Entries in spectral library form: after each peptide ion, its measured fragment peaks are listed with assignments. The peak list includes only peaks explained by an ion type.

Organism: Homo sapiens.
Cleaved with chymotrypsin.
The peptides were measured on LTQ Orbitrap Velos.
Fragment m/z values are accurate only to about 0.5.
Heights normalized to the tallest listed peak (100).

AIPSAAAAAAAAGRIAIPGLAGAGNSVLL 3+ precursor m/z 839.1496
575.96  21 = b(14)++
632.59  24 = b(15)++
668.20  70 = b(16)++
724.68  100 = b(17)++
730.58  10 = y(8)
801.59  15 = y(9)
802.74  9 = y(9) isotope
858.34  51 = b(20)++
893.73  45 = b(21)++
937.63  23 = b(12)
938.70  8 = b(12) isotope
957.80  25 = b(23)++
986.37  12 = b(24)++
1050.65  14 = y(12)-H2O
1068.74  41 = y(12)
1069.73  16 = y(12) isotope
1127.38  78 = b(27)-H2O++
1136.51  99 = b(27)++
1150.67  8 = b(14)
1181.76  10 = y(13)
1192.98  45 = b(28)++
1334.80  14 = b(16)
1447.94  56 = b(17)
1448.91  36 = b(17) isotope
Chance of being right: 99%

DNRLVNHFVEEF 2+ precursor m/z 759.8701
425.52  6 = b(7)++
499.00  20 = b(8)++
505.32  6 = y(4)-H2O
548.50  22 = b(9)++
598.53  13 = b(5)
613.07  46 = b(10)++
645.57  5 = y(10)++
677.63  100 = b(11)++
702.65  40 = y(11)++
712.39  10 = b(6)
713.41  5 = b(6) isotope
750.78  14 = parent-H2O++
807.57  6 = y(6)
849.60  14 = b(7)
850.57  5 = b(7) isotope
921.56  8 = y(7)
996.64  15 = b(8)
997.64  6 = b(8) isotope
1095.66  18 = b(9)
1096.67  8 = b(9) isotope
1289.70  21 = y(10)
1290.71  13 = y(10) isotope
Chance of being right: 99%

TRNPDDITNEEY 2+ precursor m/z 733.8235
293.19  6 = y(2)-H2O
554.23  5 = y(4)
579.08  18 = b(10)++
584.37  5 = b(5)
643.47  100 = b(11)++
655.32  20 = y(5)
656.32  4 = y(5) isotope
699.47  12 = b(6)
725.03  26 = parent-H2O++
768.49  3 = y(6)
812.49  42 = b(7)
813.47  11 = b(7) isotope
913.57  19 = b(8)
914.57  6 = b(8) isotope
1027.56  11 = b(9)
1028.54  8 = b(9) isotope
1095.51  6 = y(9)
1156.62  22 = b(10)
1157.62  8 = b(10) isotope
1209.56  7 = y(10)
1285.64  5 = b(11)
Chance of being right: 99%

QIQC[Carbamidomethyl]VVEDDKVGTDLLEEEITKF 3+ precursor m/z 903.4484
811.68  9 = y(14)++
842.13  10 = b(15)-H2O++
848.71  57 = b(22)+++
851.23  10 = b(15)++
895.33  9 = y(7)
972.38  9 = b(8)
991.25  13 = y(17)++
1008.66  11 = y(8)
1036.74  9 = b(18)++
1040.85  31 = y(18)++
1101.34  18 = b(19)++
1148.83  35 = b(20)-H2O++
1157.87  46 = b(20)++
1170.40  25 = y(20)++
1199.35  67 = b(21)-H2O++
1208.40  100 = b(21)++
1234.37  34 = y(21)++
1272.41  24 = b(22)++
Chance of being right: 99%